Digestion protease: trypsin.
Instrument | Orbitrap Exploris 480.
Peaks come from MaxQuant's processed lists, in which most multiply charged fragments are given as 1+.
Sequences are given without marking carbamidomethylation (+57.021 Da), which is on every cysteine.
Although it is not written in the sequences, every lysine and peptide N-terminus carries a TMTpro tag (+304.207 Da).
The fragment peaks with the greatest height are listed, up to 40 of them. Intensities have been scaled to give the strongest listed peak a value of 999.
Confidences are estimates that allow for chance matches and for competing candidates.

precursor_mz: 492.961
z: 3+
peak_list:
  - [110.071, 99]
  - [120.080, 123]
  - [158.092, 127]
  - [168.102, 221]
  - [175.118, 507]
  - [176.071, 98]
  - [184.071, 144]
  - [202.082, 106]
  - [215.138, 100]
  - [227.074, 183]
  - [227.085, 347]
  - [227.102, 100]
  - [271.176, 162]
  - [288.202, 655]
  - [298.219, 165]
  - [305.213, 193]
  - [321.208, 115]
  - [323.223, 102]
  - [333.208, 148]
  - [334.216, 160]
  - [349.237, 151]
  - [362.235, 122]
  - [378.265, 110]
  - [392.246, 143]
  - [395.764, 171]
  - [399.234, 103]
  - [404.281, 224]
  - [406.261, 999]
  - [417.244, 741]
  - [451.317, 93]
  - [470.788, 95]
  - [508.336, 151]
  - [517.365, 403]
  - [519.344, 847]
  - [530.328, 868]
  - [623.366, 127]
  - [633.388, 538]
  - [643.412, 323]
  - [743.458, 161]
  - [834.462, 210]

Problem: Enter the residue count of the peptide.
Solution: Number of residues: 10.

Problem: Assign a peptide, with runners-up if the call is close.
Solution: TLNSNLLEIR
Probability correct: 99%

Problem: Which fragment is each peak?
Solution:
* 158.092 = y1-NH3
* 175.118 = y1
* 184.071 = NS-H2O internal
* 202.082 = NS internal
* 271.176 = y2-NH3
* 288.202 = y2
* 305.213 = intact tag
* 378.265 = a1
* 399.234 = y3-H2O
* 406.261 = b1
* 417.244 = y3
* 519.344 = b2
* 530.328 = y4
* 633.388 = b3
* 643.412 = y5
* 834.462 = b5

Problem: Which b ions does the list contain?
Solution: b1, b2, b3 and b5.